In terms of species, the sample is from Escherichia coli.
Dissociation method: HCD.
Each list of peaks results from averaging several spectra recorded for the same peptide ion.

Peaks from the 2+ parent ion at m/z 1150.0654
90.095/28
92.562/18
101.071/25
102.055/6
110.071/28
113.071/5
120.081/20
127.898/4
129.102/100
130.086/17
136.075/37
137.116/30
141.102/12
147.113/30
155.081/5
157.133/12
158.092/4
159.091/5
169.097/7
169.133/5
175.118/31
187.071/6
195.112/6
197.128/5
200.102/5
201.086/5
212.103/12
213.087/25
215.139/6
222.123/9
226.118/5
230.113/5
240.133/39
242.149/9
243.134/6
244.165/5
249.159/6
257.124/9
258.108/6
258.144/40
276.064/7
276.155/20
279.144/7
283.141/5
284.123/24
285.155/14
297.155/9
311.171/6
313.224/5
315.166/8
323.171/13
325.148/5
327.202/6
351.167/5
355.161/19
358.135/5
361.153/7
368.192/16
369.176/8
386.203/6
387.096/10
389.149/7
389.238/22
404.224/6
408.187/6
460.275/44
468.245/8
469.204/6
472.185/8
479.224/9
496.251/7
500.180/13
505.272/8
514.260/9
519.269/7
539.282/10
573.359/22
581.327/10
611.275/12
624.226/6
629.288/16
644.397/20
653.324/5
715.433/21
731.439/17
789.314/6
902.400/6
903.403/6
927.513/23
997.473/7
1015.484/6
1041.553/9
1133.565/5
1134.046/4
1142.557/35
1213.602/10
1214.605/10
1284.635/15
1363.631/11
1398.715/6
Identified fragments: 129.102 (y1-H2O), 460.275 (y4), 258.144 (b2), 240.133 (b2-H2O), 147.113 (y1), 101.071 (Q immonium), 284.123 (PDA internal), 927.513 (y9), 573.359 (y5), 389.238 (y3), 715.433 (y7), 276.155 (y2), 644.397 (y6), 355.161 (PDAA internal), 130.086 (y1-NH3), 368.192 (b4-H2O), 629.288 (b6), 1284.635 (y13), 611.275 (b6-H2O), 539.282 (PDAALA internal), 1214.605 (y12 isotope), 1213.602 (y12), 1041.553 (y10), 297.155 (b3-H2O), 242.149 (IAG internal), 257.124 (GAQ internal), 514.260 (b5), 369.176 (b4-NH3), 468.245 (PDAAL internal), 315.166 (b3), 276.064 (N(deam)GC internal), 389.149 (N(deam)GCI internal), 997.473 (b10-H2O), 496.251 (b5-H2O), 327.202 (AALA internal), 903.403 (b9 isotope), 102.055 (a1), 902.400 (b9), 386.203 (b4), 258.108 (DAA internal), 789.314 (b8), 1015.484 (b10), 358.135 (AGDN internal)
Suggested sequence: EKGAQN(deam)GCIIAGDNPDAALALEK [99%]
Modifications: deamidation on N6
Elemental formula: C96H159N27O36S
Monoisotopic mass: 2298.1162 Da
Explained intensity: 54%
Bonds covered: 18 of 22
Protein: Carbamoyl phosphate synthase small chain (carA, P0A6F1)
Protein positions: 124-146
Protein's organism: Escherichia coli